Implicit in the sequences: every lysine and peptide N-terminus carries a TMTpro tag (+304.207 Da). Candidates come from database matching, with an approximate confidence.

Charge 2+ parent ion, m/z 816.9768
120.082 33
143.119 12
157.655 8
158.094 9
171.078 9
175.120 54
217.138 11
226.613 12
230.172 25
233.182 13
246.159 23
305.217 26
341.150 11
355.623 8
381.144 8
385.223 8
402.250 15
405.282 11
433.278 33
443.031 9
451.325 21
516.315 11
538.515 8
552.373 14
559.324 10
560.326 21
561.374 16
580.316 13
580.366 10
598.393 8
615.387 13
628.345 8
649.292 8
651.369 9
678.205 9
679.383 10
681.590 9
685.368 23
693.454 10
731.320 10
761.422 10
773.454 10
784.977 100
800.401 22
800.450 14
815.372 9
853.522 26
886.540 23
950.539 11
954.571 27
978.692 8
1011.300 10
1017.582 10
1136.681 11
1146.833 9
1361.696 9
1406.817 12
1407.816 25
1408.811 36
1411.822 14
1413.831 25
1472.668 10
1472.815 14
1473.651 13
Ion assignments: p-CH4SO²⁺ at 784.977 | b1 at 433.278 | y6 at 954.571 | y5 at 853.522 | intact tag at 305.217 | b6-CH4SO at 886.540 | y1 at 451.325 | y2 at 552.373 | b2 at 580.316 | b3-CH4SO at 615.387 | y8-CH4SO at 1136.681 | b6 at 950.539 | b2-CH4SO at 516.315 | a1 at 405.282 | b3 at 679.383 | b5-CH4SO at 773.454 | b7-CH4SO at 1017.582
Putative peptide: QM(ox)VTGLMTK
Reliability: 99%
Mods: oxidation on M2
Mass error: +9.5 ppm
Share of listed intensity explained: 36%
Residues whose order the peaks leave open: G5-L6

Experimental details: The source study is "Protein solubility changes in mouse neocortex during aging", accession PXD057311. Sample: Mus musculus. Neocortex tissue fractions run on short gels, in-gel trypsin digestion, TMT 18-plex labelling, pooling, basic pH reverse phase fractionation, nano C18 LC-MS/MS (90 min gradient) in data-dependent HCD mode on an Orbitrap. Conditions of this sample: run type: fraction series; material: neocortex; fraction: basic pH fraction 30. The protease here was trypsin. Tandem mass spectra were obtained on Orbitrap Exploris 480 by means of HCD fragmentation.